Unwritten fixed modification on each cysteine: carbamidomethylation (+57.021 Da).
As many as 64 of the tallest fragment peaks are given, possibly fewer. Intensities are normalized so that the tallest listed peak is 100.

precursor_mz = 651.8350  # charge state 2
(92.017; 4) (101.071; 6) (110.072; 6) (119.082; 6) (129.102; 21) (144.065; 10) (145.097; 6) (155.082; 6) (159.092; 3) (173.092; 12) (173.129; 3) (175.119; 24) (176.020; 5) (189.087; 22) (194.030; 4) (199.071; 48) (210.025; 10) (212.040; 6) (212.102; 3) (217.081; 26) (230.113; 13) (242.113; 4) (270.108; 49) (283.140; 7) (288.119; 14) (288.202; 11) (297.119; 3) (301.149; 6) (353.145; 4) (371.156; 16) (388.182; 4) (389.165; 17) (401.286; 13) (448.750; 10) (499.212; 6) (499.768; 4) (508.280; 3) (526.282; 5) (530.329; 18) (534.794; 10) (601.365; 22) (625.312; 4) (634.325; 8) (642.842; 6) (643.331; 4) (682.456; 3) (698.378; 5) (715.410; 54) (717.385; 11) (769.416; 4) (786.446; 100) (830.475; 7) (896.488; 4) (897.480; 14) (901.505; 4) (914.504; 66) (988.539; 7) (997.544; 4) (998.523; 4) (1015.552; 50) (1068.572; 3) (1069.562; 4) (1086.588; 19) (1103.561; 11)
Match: DTATQANAELLR
Probability correct: 0.99
Runners-up: none in contention
Calculated monoisotopic mass: 1301.6575 Da
Precursor error: -1.6 ppm
Species: Pseudomonas aeruginosa
Ion assignments: y(1) 175.119; y(2) 288.202; y(3) 401.286; y(4) 530.329; y(5) 601.365; y(6) 715.410; y(7) 786.446; y(8) 914.504; y(9) 1015.552; y(9)(2+) 508.280; y(10) 1086.588; b(2) 217.081; b(3) 288.119; b(4) 389.165; y(6)-NH3 698.378; y(7)-NH3 769.416; y(8)-H2O 896.488; y(8)-NH3 897.480; y(8)-H2O(2+) 448.750; y(9)-H2O 997.544; y(9)-NH3 998.523; y(9)-NH3(2+) 499.768; y(10)-H2O 1068.572; y(10)-NH3 1069.562; y(10)-H2O(2+) 534.794; b(2)-H2O 199.071; b(3)-H2O 270.108; b(4)-H2O 371.156; b(5)-H2O 499.212; a(2) 189.087; int(TA-CO) 145.097; int(TA-H2O) 155.082; int(TA) 173.092; int(TQ-H2O) 212.102; int(TQ) 230.113; int(ATQ-H2O) 283.140; int(ATQ) 301.149; Q immonium 101.071

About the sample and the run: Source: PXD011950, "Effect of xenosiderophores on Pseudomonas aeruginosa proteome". Sample origin: Pseudomonas aeruginosa PAO1. Cells lysed by sonication; protein precipitated with ammonium acetate in methanol, reduced, alkylated and digested with trypsin; nanoLC-MS/MS on an EASY-nLC 1000 with a Q Exactive Plus, label-free shotgun proteomics. Conditions of this sample: strain: PAO1; material: cell lysate; medium: iron-starvation medium. Proteins were proteolysed with trypsin.